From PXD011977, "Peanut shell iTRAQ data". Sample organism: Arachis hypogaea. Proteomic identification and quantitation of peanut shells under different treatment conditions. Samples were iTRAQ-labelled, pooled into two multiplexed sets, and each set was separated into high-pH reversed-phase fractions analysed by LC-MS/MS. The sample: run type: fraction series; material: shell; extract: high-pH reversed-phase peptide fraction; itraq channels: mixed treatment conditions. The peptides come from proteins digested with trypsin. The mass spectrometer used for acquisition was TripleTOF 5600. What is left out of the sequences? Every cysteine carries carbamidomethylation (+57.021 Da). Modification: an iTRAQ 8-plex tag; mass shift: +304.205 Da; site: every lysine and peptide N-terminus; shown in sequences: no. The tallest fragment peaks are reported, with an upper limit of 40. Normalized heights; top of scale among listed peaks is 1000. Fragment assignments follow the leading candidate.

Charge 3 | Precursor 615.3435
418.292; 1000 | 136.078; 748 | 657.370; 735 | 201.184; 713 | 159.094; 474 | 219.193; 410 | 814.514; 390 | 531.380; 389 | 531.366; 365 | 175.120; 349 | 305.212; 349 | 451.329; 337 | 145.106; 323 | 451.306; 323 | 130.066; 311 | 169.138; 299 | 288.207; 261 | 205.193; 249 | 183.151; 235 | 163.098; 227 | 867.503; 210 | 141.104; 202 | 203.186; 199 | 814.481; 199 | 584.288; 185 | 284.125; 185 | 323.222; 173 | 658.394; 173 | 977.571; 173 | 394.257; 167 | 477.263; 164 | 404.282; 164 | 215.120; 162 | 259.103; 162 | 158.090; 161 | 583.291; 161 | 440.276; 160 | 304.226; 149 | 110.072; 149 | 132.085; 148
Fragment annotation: imm. Y (136.078) | y1-NH3 (158.090) | y1 (175.120) | internal PAD (284.125) | cleaved tag (305.212) | b1 (418.292) | b2 (531.380) | y6 (657.370) | b5 (814.514) | y8 (867.503) | b6 (977.571)
Best hit: LLPADYPIPVASQR
Estimated probability: 0.90
Also possible: -
Chemical formula: C78[13C]7H138N21[15N]O23; Calculated monoisotopic mass: 1843.0510 Da; Bonds covered: 6 of 13; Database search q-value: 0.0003; Observed mass: 1843.009 Da; Order not fixed by the main ion series: P3-D5, P7-I8, P9-Q13